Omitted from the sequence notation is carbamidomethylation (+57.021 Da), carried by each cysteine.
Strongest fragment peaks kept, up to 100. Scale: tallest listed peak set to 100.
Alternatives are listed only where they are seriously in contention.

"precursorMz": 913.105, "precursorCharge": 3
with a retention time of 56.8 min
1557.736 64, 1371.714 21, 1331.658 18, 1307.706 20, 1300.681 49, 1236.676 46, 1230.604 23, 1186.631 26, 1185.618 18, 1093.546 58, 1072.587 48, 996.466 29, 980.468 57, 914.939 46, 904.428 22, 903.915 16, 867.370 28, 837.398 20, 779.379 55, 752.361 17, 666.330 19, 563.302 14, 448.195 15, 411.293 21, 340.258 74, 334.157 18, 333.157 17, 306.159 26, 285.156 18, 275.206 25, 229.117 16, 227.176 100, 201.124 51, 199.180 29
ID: WFNAVQYGVDPETHLIDYDEVAR
Confidence: confident
Formula: C125H177N31O39 | Monoisotopic mass: 2736.2820 Da | Cleavages seen: 11 of 22
Peak assignments: y6 = 752.361 | y7 = 867.370 | y8 = 980.468 | y9 = 1093.546 | y10 = 1230.604 | y11 = 1331.658 | y11²⁺ = 666.330 | y13 = 1557.736 | y13²⁺ = 779.379 | y16²⁺ = 914.939 | y17²⁺ = 996.466 | b2 = 334.157 | b3 = 448.195 | a2 = 306.159 | int(LI-CO) = 199.180 | int(ID-CO) = 201.124 | int(LI) = 227.176 | int(ID) = 229.117 | int(NAV) = 285.156 | int(FNA) = 333.157

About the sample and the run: The sample: organism: biofilm bacterial community (Sphingomonas, Caulobacter, Acidovorax); material: biofilm scraped from pool wall; setting: storage pool for radioactive materials in a nuclear facility. The digest was prepared with trypsin. Spectrometer: Q Exactive HF.